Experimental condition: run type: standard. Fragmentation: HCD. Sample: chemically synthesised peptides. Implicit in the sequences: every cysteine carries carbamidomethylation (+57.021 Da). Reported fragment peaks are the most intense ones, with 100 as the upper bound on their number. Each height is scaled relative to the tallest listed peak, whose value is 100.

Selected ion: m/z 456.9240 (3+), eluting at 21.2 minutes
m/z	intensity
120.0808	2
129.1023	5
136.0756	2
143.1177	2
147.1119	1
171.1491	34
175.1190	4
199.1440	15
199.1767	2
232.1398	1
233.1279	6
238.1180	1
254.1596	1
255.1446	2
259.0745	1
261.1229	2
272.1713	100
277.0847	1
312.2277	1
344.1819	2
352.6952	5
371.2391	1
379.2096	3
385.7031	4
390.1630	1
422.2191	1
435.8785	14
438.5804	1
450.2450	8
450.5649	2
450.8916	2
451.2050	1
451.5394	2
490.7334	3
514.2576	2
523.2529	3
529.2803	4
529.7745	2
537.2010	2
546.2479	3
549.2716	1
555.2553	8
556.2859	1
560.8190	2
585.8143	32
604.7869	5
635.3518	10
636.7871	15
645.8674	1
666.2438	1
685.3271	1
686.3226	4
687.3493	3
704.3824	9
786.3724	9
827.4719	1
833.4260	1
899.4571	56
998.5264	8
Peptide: VVLTRPSTAGDPR
Estimated confidence: 0.90
Molecular formula: C58H101N19O19
Monoisotopic mass: 1367.7521 Da
Precursor mass error: -1.4 ppm
Explained intensity: 48%
Cleavages seen: 5 of 12
Neutral mass: 1367.750 Da
Residues the ladder does not order: T4-D11
Annotation:
175.12	y1
272.17	y2
585.81	y11++
635.35	y12++
199.14	b2
312.23	b3
254.16	y2-H2O
255.14	y2-NH3
685.33	y7-H2O
171.15	a2
371.24	int LTR